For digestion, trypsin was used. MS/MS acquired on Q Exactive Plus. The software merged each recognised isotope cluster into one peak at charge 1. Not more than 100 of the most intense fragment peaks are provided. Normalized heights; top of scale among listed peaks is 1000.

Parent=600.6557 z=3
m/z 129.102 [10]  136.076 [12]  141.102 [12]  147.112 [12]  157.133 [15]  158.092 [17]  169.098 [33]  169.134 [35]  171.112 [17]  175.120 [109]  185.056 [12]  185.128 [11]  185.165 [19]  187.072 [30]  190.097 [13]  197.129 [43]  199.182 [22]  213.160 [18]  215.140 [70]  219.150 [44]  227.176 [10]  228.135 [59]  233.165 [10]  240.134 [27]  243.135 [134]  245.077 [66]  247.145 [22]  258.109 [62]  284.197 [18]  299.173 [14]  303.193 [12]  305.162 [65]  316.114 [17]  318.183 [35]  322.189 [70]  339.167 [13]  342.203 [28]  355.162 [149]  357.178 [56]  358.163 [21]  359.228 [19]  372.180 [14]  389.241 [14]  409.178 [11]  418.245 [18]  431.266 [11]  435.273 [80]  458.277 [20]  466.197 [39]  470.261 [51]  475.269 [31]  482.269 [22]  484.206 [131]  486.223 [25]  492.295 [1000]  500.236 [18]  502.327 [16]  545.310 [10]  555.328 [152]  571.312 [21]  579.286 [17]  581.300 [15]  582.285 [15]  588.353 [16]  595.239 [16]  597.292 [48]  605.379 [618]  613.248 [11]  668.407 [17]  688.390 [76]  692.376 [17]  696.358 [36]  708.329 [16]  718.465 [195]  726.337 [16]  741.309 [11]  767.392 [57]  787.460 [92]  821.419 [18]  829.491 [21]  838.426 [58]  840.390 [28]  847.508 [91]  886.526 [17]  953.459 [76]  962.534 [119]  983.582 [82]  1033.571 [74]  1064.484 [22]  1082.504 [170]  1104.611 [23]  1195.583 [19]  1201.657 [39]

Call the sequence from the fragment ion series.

A neutral mass of 1798.945 Da follows from the precursor at m/z 600.6557 with charge 3+.

In the y series, reading runs from the C-terminus and begins at water plus a proton (19.018):
y1 175.120: +156.102 = R
y2 322.189: +147.069 = F
y3 435.273: +113.084 = L/I
y4 492.295: +57.022 = G
y5 605.379: +113.084 = L/I
y6 718.465: +113.086 = L/I
y7 847.508: +129.043 = E
y8 962.534: +115.026 = D
y9 1033.571: +71.037 = A
y10 1104.611: +71.040 = A
y11 1201.657: +97.046 = P
The last y ion falls 598.30 short of MH+, which corresponds to an open gap

Reading from the N-terminal end, the b series starts at a proton (1.007):
b2 243.135: +242.128 = a gap (could be E + L/I, or K + N, in either order)
b3 342.203: +99.068 = V
b4 470.261: +128.058 = Q
b6 696.358: +226.097 = a gap (could be E + P, in either order)
b7 767.392: +71.034 = A
b8 838.426: +71.034 = A
b9 953.459: +115.033 = D
b10 1082.504: +129.045 = E
b11 1195.583: +113.079 = L/I

Between the cleavages of b 470.261 and y 1201.657, by the precursor mass: 129.04 = E

Putting the steps together: [gap 242.128]VQEPAADELLGLFR. This is not a full sequence. Mass does not tell L from I, so L stands for either.

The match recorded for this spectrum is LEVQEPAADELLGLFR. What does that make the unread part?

LE weighs 242.127, for the gap of 242.128.
Its calculated mass is 1798.947 Da, and the precursor gives 1798.945.

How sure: firm
Ion assignments: {"PA-CO internal": 141.102, "y(1)-NH3": 158.092, "PA internal": 169.098, "LG internal": 171.112, "y(1)": 175.120, "AD internal": 187.072, "LL-CO internal": 199.182, "a(2)": 215.140, "LL internal": 227.176, "VQ internal": 228.135, "PAA internal": 240.134, "b(2)": 243.135, "DE internal": 245.077, "QE internal": 258.109, "LLG internal": 284.197, "y(5)^2": 303.193, "y(2)-NH3": 305.162, "ADE internal": 316.114, "GLF internal": 318.183, "y(2)": 322.189, "EVQ-H2O internal": 339.167, "b(3)": 342.203, "QEP internal": 355.162, "EVQ internal": 357.178, "DEL internal": 358.163, "y(3)-NH3": 418.245, "LGLF internal": 431.266, "y(3)": 435.273, "b(4)": 470.261, "y(4)-NH3": 475.269, "PAADE internal": 484.206, "EVQE internal": 486.223, "y(4)": 492.295, "b(5)-H2O": 581.300, "b(5)-NH3": 582.285, "y(5)-NH3": 588.353, "PAADEL internal": 597.292, "y(5)": 605.379, "b(6)": 696.358, "y(6)": 718.465, "b(7)": 767.392, "y(7)-H2O": 829.491, "b(8)": 838.426, "y(7)": 847.508, "b(9)": 953.459, "y(8)": 962.534, "y(9)": 1033.571, "b(10)-H2O": 1064.484, "b(10)": 1082.504, "y(10)": 1104.611, "b(11)": 1195.583, "y(11)": 1201.657}